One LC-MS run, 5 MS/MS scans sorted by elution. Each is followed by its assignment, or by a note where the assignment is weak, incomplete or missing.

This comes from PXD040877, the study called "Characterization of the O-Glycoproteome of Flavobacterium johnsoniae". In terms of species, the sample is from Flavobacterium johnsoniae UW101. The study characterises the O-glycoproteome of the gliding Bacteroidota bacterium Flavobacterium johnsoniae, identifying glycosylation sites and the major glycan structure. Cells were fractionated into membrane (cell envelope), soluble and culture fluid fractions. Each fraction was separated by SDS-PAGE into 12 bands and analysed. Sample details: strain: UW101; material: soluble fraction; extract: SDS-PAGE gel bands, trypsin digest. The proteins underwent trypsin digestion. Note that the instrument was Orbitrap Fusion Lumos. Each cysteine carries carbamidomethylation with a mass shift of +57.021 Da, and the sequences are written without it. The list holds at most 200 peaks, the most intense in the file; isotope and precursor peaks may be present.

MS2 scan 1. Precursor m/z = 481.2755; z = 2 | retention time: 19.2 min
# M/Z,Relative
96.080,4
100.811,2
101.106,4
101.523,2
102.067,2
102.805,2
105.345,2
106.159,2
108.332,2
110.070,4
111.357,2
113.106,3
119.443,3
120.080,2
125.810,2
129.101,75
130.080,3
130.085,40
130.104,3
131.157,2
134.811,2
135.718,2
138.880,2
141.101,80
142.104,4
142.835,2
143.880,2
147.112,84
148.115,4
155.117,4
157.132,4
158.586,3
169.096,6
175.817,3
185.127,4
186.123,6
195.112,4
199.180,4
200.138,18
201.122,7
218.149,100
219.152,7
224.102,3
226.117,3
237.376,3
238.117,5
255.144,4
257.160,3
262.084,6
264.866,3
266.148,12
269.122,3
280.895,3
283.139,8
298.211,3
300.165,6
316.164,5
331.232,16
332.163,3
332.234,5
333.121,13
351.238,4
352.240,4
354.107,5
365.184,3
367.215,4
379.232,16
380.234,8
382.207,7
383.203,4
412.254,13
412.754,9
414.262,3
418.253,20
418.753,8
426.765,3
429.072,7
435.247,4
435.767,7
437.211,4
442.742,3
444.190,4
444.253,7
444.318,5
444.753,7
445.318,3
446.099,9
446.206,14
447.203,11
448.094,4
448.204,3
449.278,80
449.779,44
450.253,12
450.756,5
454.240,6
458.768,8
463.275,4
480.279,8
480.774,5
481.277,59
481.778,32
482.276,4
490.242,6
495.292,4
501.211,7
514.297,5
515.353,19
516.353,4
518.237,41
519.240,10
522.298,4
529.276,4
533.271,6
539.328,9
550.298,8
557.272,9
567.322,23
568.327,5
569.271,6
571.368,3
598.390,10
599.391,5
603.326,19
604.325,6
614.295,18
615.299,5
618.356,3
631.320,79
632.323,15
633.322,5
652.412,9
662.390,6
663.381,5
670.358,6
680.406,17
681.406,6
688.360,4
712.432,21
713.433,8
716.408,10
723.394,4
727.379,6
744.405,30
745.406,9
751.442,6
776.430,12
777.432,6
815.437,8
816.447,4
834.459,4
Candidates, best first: unknown

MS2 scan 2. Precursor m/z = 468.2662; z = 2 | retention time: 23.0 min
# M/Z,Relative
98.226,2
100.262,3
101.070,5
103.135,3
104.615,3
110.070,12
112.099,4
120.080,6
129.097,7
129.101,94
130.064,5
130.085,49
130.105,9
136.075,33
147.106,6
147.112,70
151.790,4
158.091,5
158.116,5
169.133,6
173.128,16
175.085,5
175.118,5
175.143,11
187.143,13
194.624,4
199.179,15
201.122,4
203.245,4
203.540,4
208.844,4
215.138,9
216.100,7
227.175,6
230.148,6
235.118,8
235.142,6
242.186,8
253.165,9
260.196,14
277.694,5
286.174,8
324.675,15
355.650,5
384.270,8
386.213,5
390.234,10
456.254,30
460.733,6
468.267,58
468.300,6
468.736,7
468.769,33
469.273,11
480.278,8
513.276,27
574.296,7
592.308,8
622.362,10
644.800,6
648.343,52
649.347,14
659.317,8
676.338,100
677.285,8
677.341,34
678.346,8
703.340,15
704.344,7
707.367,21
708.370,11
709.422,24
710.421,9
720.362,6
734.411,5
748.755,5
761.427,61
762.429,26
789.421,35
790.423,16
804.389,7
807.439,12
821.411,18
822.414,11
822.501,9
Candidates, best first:
#1 LRADGYLK 0.50
Annotation: 147.112 = y1+; 260.196 = y2+; 480.278 = y4+; 456.254 = b4+; 513.276 = b5+; 676.338 = b6+; 789.421 = b7+; 129.101 = y1-H2O+; 130.085 = y1-NH3+; 242.186 = y2-H2O+; 253.165 = b2-NH3+; 659.317 = b6-NH3+; 386.213 = b7-H2O++; 648.343 = a6+; 761.427 = a7+; 468.267 = precursor++; 136.075 = imm(Y); 130.105 = y1-H2O+ 13C; 468.769 = precursor++ 13C; 469.273 = precursor++ 13C2; 649.347 = a6+ 13C; 677.341 = b6+ 13C; 678.346 = b6+ 13C2; 762.429 = a7+ 13C; 790.423 = b7+ 13C

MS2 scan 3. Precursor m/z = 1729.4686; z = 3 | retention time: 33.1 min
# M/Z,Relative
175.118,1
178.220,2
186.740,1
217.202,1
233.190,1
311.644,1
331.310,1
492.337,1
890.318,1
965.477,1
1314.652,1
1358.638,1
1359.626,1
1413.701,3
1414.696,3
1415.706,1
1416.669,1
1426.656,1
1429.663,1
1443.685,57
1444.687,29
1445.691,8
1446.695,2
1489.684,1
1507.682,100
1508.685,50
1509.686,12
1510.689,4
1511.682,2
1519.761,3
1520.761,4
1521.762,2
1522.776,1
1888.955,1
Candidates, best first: none found

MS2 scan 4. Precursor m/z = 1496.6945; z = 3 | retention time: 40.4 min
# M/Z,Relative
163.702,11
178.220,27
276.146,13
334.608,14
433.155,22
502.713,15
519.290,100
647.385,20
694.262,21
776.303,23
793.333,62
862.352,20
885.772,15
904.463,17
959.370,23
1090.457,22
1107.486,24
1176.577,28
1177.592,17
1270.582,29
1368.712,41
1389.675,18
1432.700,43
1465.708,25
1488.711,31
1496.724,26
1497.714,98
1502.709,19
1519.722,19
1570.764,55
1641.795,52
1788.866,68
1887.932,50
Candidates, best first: unknown

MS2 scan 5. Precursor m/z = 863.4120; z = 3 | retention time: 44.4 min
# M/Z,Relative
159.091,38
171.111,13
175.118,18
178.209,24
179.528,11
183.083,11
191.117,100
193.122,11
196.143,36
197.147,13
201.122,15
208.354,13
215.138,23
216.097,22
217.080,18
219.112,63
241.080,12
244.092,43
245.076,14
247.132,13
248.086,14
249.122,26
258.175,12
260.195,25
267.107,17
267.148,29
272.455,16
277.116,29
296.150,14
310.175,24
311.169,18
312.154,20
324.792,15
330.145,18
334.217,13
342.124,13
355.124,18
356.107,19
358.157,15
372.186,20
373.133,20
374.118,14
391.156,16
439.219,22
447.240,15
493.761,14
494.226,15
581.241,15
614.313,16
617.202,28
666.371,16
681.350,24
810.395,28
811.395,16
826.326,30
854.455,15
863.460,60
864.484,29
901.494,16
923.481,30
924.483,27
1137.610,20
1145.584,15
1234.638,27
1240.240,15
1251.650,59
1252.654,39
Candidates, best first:
#1 AFFENEEEDLINTLLENKEYK 0.90
Annotation: 310.175 = y2+; 439.219 = y3+; 681.350 = y5+; 810.395 = y6+; 923.481 = y7+; 1137.610 = y9+; 1251.650 = y10+; 219.112 = b2+; 191.117 = a2+; 355.124 = int ENE-H2O; 356.107 = int EED-H2O; 358.157 = int EDL; 372.186 = int ENK; 373.133 = int ENE; 374.118 = int EED; 391.156 = int FEN; 811.395 = y6+ 13C; 924.483 = y7+ 13C; 1252.654 = y10+ 13C